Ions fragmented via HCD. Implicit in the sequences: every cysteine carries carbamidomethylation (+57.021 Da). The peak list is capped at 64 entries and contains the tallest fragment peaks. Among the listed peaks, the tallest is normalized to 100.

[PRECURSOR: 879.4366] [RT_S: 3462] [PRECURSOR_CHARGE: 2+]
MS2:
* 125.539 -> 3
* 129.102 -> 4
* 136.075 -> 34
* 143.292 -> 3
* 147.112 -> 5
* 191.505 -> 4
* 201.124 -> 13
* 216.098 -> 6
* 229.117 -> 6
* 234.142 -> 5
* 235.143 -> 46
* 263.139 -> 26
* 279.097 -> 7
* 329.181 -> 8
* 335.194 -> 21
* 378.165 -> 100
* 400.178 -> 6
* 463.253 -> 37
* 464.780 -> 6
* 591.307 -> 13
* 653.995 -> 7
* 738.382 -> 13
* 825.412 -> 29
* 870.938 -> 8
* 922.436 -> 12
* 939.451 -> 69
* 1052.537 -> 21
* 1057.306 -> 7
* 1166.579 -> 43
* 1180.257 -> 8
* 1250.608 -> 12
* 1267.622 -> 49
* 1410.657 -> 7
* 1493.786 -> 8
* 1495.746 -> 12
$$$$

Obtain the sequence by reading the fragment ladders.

Taking the precursor at m/z 879.4366 with its charge of 2+, we get a neutral mass of 1756.859 Da.

Starting from water plus a proton (19.018), the y series reads from the C-terminus:
y1 147.112: +128.094 = K
y2 234.142: +87.030 = S
y3 335.194: +101.052 = T
y4 463.253: +128.059 = Q
y5 591.307: +128.054 = Q
y6 738.382: +147.075 = F
y7 825.412: +87.030 = S
y8 939.451: +114.039 = N
y9 1052.537: +113.086 = L/I
y10 1166.579: +114.042 = N
y11 1267.622: +101.043 = T
y13 1495.746: +228.124 = perhaps D + L/I, or E + V (order unknown)
Final y -> MH+: 262.12 = perhaps V + Y (order unknown)

b ladder from the N-terminus, baseline proton = 1.007:
b2 263.139: +262.132 = perhaps V + Y (order unknown)
b3 378.165: +115.026 = D

Across the two ladders, b 378.165 to the complement of y 1267.622: 113.09 = L/I

Putting the steps together: <262.132>DLTNLNSFQQTSK. This is not a full sequence. Read L as L or I.

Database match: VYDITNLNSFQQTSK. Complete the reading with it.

The gap of 262.132 is VY, calculated 262.132.
Whole peptide: calculated 1756.863 Da, measured 1756.859.

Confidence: 99%
Fragment matches:
- y1-H2O, 129.102
- imm Y, 136.075
- y1, 147.112
- int DI-CO, 201.124
- int TN, 216.098
- int DI, 229.117
- y2, 234.142
- a2, 235.143
- b2, 263.139
- int YD, 279.097
- int ITN, 329.181
- y3, 335.194
- b3, 378.165
- y4, 463.253
- y5, 591.307
- y6, 738.382
- y7, 825.412
- p-NH3++, 870.938
- y8-NH3, 922.436
- y8, 939.451
- y9, 1052.537
- y10, 1166.579
- y11-NH3, 1250.608
- y11, 1267.622
- y13, 1495.746